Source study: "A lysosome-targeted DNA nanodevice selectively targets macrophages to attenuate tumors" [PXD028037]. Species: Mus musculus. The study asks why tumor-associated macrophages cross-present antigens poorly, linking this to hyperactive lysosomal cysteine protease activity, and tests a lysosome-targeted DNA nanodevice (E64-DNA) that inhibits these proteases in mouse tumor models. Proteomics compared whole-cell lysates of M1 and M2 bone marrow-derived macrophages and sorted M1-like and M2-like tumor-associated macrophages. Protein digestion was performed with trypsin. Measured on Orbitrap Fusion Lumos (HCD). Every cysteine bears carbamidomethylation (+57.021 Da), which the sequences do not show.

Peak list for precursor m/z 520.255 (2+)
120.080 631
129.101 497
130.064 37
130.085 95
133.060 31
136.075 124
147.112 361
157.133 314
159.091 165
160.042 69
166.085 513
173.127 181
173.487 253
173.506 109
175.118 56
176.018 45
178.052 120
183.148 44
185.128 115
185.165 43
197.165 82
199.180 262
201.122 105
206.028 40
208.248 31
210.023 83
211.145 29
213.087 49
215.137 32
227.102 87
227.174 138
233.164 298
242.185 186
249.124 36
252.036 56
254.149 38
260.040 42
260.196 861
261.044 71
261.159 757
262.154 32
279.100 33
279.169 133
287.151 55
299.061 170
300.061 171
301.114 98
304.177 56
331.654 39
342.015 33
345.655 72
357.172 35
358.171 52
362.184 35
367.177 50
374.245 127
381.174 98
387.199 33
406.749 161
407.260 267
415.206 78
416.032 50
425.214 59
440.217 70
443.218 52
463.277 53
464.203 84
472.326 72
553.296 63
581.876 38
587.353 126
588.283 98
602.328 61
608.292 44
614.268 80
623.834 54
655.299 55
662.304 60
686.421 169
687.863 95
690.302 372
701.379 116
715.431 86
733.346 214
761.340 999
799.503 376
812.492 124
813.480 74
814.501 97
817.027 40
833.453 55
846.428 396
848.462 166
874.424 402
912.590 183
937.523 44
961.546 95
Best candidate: FRCPEAIF
ID confidence: 45%
Other possibilities: FRCPEALF (45%)
Observed mass: 1038.495 Da
Peak annotations under the best match:
120.080 → imm(F)
166.085 → y1
261.159 → y2-H2O
279.169 → y2
287.151 → b2-NH3
304.177 → b2
345.655 → b5++
381.174 → b6++
464.203 → b3
662.304 → a5
690.302 → b5
733.346 → a6
761.340 → b6
846.428 → a7
874.424 → b7